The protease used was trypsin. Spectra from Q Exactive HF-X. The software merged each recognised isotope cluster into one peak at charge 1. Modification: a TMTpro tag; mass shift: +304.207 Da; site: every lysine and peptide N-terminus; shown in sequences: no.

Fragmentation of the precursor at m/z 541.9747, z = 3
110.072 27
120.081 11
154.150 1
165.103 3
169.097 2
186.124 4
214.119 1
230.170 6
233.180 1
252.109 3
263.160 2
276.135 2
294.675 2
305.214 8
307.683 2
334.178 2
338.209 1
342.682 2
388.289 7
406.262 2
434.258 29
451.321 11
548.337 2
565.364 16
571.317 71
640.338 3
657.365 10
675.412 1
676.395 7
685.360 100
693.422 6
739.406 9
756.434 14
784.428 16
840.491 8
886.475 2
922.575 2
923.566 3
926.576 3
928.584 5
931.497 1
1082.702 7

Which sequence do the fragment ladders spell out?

The precursor, m/z 541.9747 with charge state 3+, has neutral mass 1622.902 Da.

Take water plus a proton (19.018) as the start and read the y series from the C-terminus:
y1 451.321: +432.303 = K(+304.21)
y2 565.364: +114.043 = N
y3 693.422: +128.058 = Q
y4 840.491: +147.069 = F
Delta (MH+ - last y): 783.42 = residues left unassigned

Starting from a proton (1.007), the b series reads from the N-terminus:
b1 434.258: +433.251 = E with the terminal +304.21
b2 571.317: +137.059 = H
b3 685.360: +114.043 = N
b4 784.428: +99.068 = V
b5 931.497: +147.069 = F
Last b ion to MH+ minus water: 674.40 = residues left unassigned

The matched peptide reads EHNVFQNK and has a calculated mass of 1622.903 Da.

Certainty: 99%
Identified fragments:
- H immonium, 110.072
- F immonium, 120.081
- NV-CO internal, 186.124
- NV internal, 214.119
- HN internal, 252.109
- FQ internal, 276.135
- cleaved tag, 305.214
- b3-H2O(2+), 334.178
- a1, 406.262
- b1, 434.258
- y1, 451.321
- y2-NH3, 548.337
- y2, 565.364
- b2, 571.317
- a3, 657.365
- y3-H2O, 675.412
- y3-NH3, 676.395
- b3, 685.360
- y3, 693.422
- a4, 756.434
- b4, 784.428
- y4, 840.491
- b5, 931.497